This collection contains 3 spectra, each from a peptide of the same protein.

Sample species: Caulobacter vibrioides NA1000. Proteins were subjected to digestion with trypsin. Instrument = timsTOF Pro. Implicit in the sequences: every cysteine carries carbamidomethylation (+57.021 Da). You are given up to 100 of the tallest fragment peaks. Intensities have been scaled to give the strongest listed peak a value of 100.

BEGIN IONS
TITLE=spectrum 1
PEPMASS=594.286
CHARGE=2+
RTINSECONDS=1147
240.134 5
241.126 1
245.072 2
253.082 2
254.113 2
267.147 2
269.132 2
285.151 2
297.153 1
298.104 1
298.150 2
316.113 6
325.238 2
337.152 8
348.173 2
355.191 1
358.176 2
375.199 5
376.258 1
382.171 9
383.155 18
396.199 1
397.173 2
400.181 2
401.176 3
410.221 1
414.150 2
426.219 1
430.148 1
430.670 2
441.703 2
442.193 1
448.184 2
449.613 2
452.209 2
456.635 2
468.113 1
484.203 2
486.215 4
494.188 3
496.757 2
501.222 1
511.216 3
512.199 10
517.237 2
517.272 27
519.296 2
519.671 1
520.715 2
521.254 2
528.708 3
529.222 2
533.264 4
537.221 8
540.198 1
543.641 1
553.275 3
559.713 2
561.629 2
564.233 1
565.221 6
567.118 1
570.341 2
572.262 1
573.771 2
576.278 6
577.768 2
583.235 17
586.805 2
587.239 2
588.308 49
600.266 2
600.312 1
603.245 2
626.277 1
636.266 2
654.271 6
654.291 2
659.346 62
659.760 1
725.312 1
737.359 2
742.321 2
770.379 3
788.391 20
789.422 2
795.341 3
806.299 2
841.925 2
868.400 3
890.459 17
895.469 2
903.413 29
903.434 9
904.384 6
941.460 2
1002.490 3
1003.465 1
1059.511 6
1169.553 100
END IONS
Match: QGVDEAAAAAER
Match probability: 99%
Matched peaks:
  267.147 b3-H2O
  285.151 b3
  298.104 internal-DEA-H2O
  316.113 internal-DEA
  358.176 y3-NH3
  375.199 y3
  382.171 b4-H2O
  383.155 b4-NH3
  400.181 b4
  452.209 y9++
  511.216 b5-H2O
  512.199 b5-NH3
  517.272 y5
  521.254 y11-H2O++
  529.222 b5
  583.235 b6-NH3
  588.308 y6
  600.266 b6
  654.271 b7-NH3
  659.346 y7
  725.312 b8-NH3
  770.379 y8-H2O
  788.391 y8
  903.413 y9
  1002.490 y10
  1059.511 y11

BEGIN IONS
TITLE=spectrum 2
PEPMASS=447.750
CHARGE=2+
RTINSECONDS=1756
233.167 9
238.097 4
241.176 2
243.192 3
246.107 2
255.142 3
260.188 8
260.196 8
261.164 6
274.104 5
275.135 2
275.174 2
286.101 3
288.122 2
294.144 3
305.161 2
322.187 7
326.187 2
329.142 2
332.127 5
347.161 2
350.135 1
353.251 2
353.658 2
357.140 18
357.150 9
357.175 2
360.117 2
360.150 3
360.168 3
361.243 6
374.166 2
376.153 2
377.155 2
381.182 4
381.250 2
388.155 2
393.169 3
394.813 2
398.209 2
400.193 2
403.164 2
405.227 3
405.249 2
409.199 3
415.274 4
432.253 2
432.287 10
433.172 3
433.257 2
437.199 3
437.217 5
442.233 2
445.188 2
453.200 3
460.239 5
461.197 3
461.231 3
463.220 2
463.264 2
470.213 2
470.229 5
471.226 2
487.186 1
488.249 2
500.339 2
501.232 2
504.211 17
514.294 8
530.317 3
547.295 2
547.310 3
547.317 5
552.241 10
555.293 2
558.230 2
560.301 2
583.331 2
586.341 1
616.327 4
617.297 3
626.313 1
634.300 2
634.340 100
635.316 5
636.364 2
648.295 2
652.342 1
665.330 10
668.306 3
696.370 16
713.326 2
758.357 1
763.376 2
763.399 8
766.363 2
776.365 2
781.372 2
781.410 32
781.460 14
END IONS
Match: LFSDATLK
Match probability: 99%
Matched peaks:
  233.167 a2
  260.196 y2
  261.164 b2
  274.104 internal-SDA
  288.122 internal-DAT
  332.127 internal-FSD-H2O
  350.135 internal-FSD
  361.243 y3
  432.287 y4
  463.220 b4
  547.310 y5
  616.327 y6-H2O
  617.297 b6-H2O
  634.340 y6
  635.316 b6
  763.399 y7-H2O
  781.410 y7

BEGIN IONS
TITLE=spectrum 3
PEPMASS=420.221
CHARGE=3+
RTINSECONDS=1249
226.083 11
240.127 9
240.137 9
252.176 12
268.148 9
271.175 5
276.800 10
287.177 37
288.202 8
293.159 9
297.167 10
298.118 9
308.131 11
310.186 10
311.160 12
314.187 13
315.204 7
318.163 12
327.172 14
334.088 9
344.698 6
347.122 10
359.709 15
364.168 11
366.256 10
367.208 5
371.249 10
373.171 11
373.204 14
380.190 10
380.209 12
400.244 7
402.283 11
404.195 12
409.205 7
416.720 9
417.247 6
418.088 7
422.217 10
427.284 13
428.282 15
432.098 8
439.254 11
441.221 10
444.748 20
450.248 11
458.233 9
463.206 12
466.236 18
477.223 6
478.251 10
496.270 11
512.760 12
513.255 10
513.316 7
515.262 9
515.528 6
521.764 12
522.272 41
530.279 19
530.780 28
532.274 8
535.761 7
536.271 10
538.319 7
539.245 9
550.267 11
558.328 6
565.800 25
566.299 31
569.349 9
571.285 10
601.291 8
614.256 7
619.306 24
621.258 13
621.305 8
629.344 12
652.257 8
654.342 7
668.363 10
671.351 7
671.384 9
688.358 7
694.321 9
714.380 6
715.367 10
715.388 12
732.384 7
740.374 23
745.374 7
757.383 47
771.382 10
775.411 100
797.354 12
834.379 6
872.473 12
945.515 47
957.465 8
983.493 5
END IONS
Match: QANGISDELRR
Match probability: 99%
Matched peaks:
  287.177 y4++
  373.171 internal-GISD
  427.284 y3-NH3
  444.748 y7++
  466.236 b5-H2O
  521.764 y9-NH3++
  530.279 y9++
  565.800 y10++
  566.299 y10++ isotope
  571.285 b6
  671.351 y5-NH3
  775.411 y6
  797.354 b8-H2O
  945.515 y8

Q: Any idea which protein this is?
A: Polar localization protein TipN (tipN, A0A0H3C899).

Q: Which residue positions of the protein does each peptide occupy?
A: QANGISDELRR (206-216), QGVDEAAAAAER (244-255), LFSDATLK (825-832).

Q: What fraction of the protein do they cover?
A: They cover 4% of the protein, 31 of its 882 residues.